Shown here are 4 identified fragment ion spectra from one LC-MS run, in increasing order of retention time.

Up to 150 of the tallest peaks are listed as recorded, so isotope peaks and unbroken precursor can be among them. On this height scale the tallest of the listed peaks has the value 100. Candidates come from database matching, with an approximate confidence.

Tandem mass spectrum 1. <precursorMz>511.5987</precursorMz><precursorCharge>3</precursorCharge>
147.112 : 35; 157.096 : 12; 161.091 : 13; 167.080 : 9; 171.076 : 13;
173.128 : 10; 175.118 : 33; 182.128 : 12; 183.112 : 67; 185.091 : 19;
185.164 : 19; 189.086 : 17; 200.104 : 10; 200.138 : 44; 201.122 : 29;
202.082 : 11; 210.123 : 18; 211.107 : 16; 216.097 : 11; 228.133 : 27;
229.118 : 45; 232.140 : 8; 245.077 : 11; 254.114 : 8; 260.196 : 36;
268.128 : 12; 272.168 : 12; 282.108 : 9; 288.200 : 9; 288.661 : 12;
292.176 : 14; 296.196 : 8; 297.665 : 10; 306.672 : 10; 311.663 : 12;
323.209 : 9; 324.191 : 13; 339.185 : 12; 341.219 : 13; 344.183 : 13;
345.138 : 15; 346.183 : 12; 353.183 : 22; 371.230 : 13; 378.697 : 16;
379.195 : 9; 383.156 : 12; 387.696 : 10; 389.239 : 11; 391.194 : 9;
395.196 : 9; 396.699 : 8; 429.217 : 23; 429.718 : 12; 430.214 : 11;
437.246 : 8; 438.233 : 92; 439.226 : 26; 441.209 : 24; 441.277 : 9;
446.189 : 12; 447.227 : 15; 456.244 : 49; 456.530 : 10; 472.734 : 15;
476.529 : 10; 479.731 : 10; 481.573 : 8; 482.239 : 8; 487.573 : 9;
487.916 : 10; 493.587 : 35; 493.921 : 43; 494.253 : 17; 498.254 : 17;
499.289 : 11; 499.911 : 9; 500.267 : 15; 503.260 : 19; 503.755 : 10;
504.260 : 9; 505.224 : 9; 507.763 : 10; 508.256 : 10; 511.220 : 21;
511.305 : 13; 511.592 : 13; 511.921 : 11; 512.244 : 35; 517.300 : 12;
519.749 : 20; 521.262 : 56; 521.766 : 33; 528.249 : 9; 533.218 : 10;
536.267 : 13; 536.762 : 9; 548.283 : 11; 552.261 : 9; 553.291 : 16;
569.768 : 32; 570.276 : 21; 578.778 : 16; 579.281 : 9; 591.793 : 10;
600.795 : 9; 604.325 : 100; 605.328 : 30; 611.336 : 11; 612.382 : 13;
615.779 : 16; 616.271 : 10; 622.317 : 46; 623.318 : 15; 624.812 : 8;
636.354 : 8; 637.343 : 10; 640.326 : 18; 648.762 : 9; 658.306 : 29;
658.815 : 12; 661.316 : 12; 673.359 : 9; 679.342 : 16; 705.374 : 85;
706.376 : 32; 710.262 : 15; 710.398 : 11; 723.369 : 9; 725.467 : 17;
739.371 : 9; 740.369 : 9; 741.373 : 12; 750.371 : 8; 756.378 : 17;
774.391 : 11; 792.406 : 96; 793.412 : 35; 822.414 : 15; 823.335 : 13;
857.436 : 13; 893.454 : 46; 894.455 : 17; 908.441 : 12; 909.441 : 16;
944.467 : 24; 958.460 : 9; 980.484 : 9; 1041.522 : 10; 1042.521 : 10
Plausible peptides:
1. QVIDPSTSTSQEIK (prob. 99%)
Theoretical neutral mass: 1531.7730 Da | Precursor mass error: +0.8 ppm | Matched intensity: 46% | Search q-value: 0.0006
Fragment assignments: 604.325: y5, 792.406: y7, 438.233: b4-H2O, 705.374: y6, 456.244: b4, 893.454: y8, 622.317: b6-H2O, 229.118: int. ID, 200.138: a2, 260.196: y2, 147.112: y1, 793.412: y7 iso1, 706.376: y6 iso1, 605.328: y5 iso1, 201.122: int. ID-CO, 228.133: b2, 185.091: int. PS, 640.326: b6, 210.123: b2-H2O, 189.086: int. ST, 894.455: y8 iso1, 553.291: b5, 211.107: b2-NH3, 345.138: int. SQE, 623.318: b6-H2O iso1, 447.227: y8++, 500.267: y4-NH3, 171.076: int. ST-H2O, 161.091: int. ST-CO, 341.219: b3, 324.191: b3-NH3, 511.592: p+++, 371.230: y3-H2O, 536.267: b5-NH3, 344.183: y6-H2O++, 517.300: y4, 741.373: b7, 446.189: int. TSQE, 157.096: int. PS-CO, 774.391: y7-H2O, 216.097: int. SQ, 389.239: y3, 499.289: y4-H2O, 387.696: y7-H2O++, 323.209: b3-H2O, 723.369: b7-H2O, 167.080: int. PS-H2O, 980.484: y9, 482.239: y9-NH3++

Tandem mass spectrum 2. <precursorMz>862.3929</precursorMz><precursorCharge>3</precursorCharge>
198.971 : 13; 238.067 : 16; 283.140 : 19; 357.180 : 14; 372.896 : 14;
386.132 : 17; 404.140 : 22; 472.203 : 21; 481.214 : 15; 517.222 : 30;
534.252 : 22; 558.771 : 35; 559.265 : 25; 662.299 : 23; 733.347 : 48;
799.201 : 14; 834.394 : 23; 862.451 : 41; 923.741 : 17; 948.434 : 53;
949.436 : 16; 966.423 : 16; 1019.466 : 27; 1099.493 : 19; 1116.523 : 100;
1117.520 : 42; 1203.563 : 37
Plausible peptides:
1. SDNSLSSQFVTSESPANTAQQDSGK (prob. 90%)
Theoretical neutral mass: 2584.1525 Da | Precursor mass error: +1.7 ppm | Matched intensity: 74% | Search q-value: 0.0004
Fragment assignments: 1116.523: y11, 948.434: y9, 733.347: y7, 1117.520: y11 iso1, 1203.563: y12, 558.771: y11++, 517.222: b5, 1019.466: y10, 662.299: y6, 834.394: y8, 534.252: y5, 404.140: b4, 283.140: int. PAN, 1099.493: y11-NH3, 386.132: b4-H2O, 966.423: b9, 949.436: y9 iso1

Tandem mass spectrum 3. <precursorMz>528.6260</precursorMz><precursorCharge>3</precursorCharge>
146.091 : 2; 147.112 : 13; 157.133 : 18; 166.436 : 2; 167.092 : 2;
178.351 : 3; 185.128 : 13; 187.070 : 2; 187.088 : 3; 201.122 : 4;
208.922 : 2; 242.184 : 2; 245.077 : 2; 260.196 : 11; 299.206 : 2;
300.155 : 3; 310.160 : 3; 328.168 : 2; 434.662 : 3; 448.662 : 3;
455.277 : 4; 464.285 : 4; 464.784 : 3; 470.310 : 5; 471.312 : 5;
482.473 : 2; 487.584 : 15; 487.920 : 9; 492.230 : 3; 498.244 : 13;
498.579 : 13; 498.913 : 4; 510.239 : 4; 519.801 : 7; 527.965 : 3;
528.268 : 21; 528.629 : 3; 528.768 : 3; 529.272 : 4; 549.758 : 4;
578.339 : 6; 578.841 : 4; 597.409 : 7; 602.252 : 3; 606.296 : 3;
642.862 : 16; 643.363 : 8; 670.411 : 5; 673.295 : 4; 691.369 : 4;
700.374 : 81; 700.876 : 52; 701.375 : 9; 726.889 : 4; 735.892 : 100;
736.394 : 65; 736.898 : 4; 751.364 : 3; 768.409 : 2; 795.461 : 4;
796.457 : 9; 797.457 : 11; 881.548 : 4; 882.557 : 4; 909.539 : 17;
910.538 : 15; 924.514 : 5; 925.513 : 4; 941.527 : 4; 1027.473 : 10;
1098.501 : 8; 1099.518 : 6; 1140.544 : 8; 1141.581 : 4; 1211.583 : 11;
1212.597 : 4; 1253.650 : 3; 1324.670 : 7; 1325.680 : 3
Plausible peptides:
1. IADELDRTPAEILK (prob. 99%)
Theoretical neutral mass: 1582.8566 Da | Precursor mass error: -0.3 ppm | Matched intensity: 61% | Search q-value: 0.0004
Fragment assignments: 735.892: y13++, 700.374: y12++, 736.394: y13++ iso1, 700.876: y12++ iso1, 157.133: a2, 642.862: y11++, 147.112: y1, 185.128: b2, 260.196: y2, 1211.583: b11, 701.375: y12++ iso2, 643.363: y11++ iso1, 1324.670: b12, 578.339: y10++, 670.411: y6, 464.285: y8++, 736.898: y13++ iso2, 691.369: y12-H2O++, 455.277: y8-H2O++, 578.841: y10++ iso1, 726.889: y13-H2O++, 606.296: b11++, 300.155: b3, 1325.680: b12 iso1, 464.784: y8++ iso1, 242.184: y2-H2O, 245.077: int. DE, 187.070: int. AD

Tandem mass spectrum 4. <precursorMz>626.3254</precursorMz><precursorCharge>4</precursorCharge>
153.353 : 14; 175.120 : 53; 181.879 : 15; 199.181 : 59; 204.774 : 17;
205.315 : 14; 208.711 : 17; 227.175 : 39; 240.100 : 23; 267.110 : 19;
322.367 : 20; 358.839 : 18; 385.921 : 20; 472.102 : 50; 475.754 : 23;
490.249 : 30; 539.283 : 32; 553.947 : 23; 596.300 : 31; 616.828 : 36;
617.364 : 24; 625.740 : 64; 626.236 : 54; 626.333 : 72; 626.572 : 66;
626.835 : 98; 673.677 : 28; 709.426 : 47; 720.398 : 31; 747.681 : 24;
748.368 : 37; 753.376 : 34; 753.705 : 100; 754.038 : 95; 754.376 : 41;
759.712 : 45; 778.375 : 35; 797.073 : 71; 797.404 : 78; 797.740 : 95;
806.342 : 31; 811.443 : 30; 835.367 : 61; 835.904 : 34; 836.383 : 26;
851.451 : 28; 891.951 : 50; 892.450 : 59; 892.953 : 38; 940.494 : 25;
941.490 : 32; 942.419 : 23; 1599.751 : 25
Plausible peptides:
1. ILQEHVLSDYLNHEGHELTVR (prob. 99%)
Theoretical neutral mass: 2501.2663 Da | Precursor mass error: +2.5 ppm | Matched intensity: 36% | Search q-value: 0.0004
Fragment assignments: 797.740: y20+++ iso2, 797.404: y20+++ iso1, 797.073: y20+++, 892.450: y15++ iso1, 199.181: a2, 175.120: y1, 891.951: y15++, 227.175: b2, 892.953: y15++ iso2, 941.490: y16++, 539.283: y9++, 596.300: y10++, 720.398: b6, 811.443: y7, 673.677: y17+++, 940.494: y8, 617.364: y5

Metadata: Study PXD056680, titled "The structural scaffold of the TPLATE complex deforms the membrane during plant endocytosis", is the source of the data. Sampled organism(s): Arabidopsis thaliana. The study determines the structure and flexibility of the plant TPLATE endocytic complex by integrative structural approaches including crosslinking mass spectrometry. Enzymatic digestion was performed using trypsin.